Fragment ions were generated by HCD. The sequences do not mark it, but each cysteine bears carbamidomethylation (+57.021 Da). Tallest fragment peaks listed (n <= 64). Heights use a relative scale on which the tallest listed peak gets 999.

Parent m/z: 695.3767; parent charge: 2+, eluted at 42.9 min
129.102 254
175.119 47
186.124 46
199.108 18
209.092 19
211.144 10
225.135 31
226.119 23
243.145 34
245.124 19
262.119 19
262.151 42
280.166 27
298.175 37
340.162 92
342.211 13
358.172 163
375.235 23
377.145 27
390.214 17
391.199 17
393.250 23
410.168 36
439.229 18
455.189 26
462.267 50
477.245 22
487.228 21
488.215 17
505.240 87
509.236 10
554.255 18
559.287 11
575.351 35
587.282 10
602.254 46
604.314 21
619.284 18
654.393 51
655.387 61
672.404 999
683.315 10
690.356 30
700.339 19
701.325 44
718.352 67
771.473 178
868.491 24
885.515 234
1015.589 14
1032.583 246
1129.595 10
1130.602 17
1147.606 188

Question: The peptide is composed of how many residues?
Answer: It contains 13 residues.

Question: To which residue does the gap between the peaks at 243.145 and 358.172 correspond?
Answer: The residue matching the gap of 115.027 is aspartate (D), residue mass 115.027.

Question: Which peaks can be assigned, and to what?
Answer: 175.119: y1, 186.124: int(GK), 211.144: int(PL), 225.135: b3-H2O, 226.119: b3-NH3, 243.145: b3, 245.124: y2-NH3, 262.119: int(FN), 262.151: y2, 280.166: int(PLS-H2O), 298.175: int(PLS), 340.162: b4-H2O, 358.172: b4, 375.235: y3, 377.145: int(DFN), 391.199: int(KDF), 462.267: y4, 477.245: a5, 487.228: b5-H2O, 488.215: b5-NH3, 505.240: b5, 575.351: y5, 602.254: b6-NH3, 619.284: b6, 654.393: y6-H2O, 672.404: y6, 690.356: a7, 700.339: b7-H2O, 701.325: b7-NH3, 718.352: b7, 771.473: y7, 868.491: y8-NH3, 885.515: y8, 1032.583: y9, 1129.595: y10-H2O, 1147.606: y10

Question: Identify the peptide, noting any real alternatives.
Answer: GGKDFNVPLSISR (prob. 99%)